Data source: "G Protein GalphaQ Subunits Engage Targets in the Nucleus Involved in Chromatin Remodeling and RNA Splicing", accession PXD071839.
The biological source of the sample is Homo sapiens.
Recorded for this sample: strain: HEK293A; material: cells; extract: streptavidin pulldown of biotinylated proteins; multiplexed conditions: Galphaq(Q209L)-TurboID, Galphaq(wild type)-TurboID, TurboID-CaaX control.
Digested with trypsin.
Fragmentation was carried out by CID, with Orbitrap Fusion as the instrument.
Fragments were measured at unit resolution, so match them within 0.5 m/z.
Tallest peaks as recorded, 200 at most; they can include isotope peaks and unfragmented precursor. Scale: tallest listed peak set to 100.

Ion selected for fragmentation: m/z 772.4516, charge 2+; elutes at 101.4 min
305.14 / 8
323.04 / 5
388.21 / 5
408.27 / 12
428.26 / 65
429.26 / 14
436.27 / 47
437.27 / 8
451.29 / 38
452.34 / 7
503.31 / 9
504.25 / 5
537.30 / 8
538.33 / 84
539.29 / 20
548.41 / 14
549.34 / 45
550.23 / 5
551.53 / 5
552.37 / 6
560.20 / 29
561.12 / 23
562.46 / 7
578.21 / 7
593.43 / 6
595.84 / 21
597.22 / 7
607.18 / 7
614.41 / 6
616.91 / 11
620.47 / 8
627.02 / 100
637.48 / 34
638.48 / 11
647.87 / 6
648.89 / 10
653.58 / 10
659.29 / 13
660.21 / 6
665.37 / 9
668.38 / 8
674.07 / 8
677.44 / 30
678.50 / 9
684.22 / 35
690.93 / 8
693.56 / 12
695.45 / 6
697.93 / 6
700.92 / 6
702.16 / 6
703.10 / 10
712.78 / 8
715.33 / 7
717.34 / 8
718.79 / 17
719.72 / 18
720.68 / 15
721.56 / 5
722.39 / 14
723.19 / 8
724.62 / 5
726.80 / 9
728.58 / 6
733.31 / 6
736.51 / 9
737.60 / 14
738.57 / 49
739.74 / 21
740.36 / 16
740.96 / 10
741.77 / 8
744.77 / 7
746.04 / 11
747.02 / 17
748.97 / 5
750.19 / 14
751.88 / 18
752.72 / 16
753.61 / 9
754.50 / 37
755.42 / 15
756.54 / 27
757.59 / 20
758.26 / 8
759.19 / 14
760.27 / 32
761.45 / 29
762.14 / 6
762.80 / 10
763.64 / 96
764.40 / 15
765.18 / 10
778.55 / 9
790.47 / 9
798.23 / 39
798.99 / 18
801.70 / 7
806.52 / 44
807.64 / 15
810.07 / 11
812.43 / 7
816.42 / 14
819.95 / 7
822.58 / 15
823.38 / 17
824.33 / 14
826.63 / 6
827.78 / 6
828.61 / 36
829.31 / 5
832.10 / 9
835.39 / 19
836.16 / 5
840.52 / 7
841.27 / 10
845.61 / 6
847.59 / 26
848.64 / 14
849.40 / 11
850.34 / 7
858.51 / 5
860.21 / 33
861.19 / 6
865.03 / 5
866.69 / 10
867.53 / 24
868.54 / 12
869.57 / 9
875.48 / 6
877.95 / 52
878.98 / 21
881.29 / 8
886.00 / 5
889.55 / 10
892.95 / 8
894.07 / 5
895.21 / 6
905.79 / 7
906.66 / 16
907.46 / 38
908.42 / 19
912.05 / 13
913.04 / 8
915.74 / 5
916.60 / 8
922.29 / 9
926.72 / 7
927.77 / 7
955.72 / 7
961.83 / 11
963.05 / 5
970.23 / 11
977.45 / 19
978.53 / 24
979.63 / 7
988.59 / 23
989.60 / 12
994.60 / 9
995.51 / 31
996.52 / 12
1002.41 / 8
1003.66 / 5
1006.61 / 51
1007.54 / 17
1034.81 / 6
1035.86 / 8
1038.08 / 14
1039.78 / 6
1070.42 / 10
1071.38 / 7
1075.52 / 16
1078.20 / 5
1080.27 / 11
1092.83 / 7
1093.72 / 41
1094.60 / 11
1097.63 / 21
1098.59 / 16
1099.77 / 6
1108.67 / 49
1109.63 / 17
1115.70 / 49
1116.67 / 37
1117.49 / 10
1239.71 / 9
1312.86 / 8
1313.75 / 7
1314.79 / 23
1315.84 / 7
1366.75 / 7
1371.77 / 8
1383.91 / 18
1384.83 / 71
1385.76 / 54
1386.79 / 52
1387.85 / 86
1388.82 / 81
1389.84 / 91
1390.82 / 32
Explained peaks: 451.29 y1 +K[TMTpro], 538.33 y2 +S, 637.48 y3 +V, 738.57 y4 +T, 867.53 y5 +E, 995.51 y6 +Q, 1108.67 y7 +L, 436.27 b1 +[TMTpro]-M, 549.34 b2 +L, 677.44 b3 +Q, 806.52 b4 +E, 907.46 b5 +T, 1006.61 b6 +V, 1093.72 b7 +S, 620.47 y3-NH3, 988.59 b6-H2O, 408.27 a1, 978.53 y6-NH3 or a6, 763.64 prec-H2O^2, 437.27 b1 13C, 452.34 y1 13C, 539.29 y2 13C, 550.23 b2 13C, 638.48 y3 13C, 678.50 b3 13C, 739.74 y4 13C, 807.64 b4 13C, 868.54 y5 13C, 908.42 b5 13C, 989.60 b6-H2O 13C, 996.52 y6 13C, 1007.54 b6 13C, 1094.60 b7 13C, 1109.63 y7 13C
Sequences that fit:
* [TMTpro]-MLQETVSK[TMTpro] [99%]
Modified residues: a TMTpro tag on the N-terminus and a TMTpro tag on K8; Monoisotopic mass: 1542.8937 Da; Explained intensity: 28%; Observed mass: 1542.889 Da; Residues whose order the peaks leave open: none